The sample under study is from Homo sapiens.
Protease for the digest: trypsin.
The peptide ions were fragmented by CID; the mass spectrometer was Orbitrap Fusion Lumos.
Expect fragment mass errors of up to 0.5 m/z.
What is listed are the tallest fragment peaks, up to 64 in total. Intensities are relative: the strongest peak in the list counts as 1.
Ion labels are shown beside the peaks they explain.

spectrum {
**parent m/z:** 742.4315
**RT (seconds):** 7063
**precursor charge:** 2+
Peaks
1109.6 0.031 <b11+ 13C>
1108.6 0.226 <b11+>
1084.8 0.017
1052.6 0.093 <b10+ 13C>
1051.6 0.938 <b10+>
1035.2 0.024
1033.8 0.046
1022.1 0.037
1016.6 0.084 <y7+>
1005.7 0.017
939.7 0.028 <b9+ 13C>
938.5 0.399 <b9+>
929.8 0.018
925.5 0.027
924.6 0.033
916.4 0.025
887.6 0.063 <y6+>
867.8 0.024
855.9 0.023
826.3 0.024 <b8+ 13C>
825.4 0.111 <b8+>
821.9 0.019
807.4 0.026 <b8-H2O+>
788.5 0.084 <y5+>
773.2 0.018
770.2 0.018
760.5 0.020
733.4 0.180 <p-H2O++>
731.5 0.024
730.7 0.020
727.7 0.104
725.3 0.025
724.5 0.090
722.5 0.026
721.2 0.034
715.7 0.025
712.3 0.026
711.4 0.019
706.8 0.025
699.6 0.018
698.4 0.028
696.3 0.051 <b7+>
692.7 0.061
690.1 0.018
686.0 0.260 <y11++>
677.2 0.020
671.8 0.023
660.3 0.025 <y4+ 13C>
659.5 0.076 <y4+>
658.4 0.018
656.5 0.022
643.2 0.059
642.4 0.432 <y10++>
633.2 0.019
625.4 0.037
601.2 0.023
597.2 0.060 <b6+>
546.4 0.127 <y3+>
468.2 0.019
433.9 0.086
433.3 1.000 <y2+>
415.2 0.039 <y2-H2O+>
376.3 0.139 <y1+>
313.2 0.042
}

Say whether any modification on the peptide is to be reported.
Yes, namely acetylation on the N-terminus and a TMT 6/10/11-plex tag on K12.

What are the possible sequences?
[Acetyl]-ASPGIEVELLGK[TMT6plex]
Match confidence: very high

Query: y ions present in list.
y1, y2, y3, y4, y5, y6, y7, y10 and y11.